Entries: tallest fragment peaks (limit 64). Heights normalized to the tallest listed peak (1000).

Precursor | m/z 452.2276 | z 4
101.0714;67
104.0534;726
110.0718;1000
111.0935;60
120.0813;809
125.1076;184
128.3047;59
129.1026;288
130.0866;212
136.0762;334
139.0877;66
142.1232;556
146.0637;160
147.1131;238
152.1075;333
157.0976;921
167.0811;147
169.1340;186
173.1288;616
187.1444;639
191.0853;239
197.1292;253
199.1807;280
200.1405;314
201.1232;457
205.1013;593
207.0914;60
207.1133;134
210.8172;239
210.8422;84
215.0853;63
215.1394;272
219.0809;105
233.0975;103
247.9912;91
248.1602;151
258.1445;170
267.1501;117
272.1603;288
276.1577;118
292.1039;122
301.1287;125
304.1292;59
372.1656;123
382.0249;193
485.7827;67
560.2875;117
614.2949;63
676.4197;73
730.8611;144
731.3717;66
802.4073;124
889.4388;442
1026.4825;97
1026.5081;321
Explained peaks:
147.1131 → y1
276.1577 → y2
207.1133 → y3²⁺
560.2875 → y4
802.4073 → y6
889.4388 → y7
1026.5081 → y8
730.8611 → y12²⁺
215.1394 → b2
129.1026 → y1-H2O
130.0866 → y1-NH3
258.1445 → y2-H2O
197.1292 → b2-H2O
187.1444 → a2
173.1288 → internal SL-CO
191.0853 → internal MS-CO
201.1232 → internal SL
205.1013 → internal TM-CO
215.0853 → internal TM-H2O
219.0809 → internal MS
233.0975 → internal TM
272.1603 → internal SLA
301.1287 → internal YH
372.1656 → internal AYH
104.0534 → imm M
110.0718 → imm H
120.0813 → imm F
136.0762 → imm Y
Peptide candidates: {"LTMSLAYHSLEFHEK": "secure, 99%"}
Mods: none
Chemical formula: C82H124N20O24S
Explained intensity: 65%
Protein match: Surfactin synthase subunit 1 (srfAA, P27206)
Location: 3523-3537
Residues whose order the peaks leave open: L1-T2, S4-Y7, L10-E11

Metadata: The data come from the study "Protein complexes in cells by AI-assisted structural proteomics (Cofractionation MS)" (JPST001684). Taxon: Bacillus subtilis subsp. subtilis str. 168. Experimental condition: strain: 168. The sample was digested using trypsin. Acquired on Q Exactive.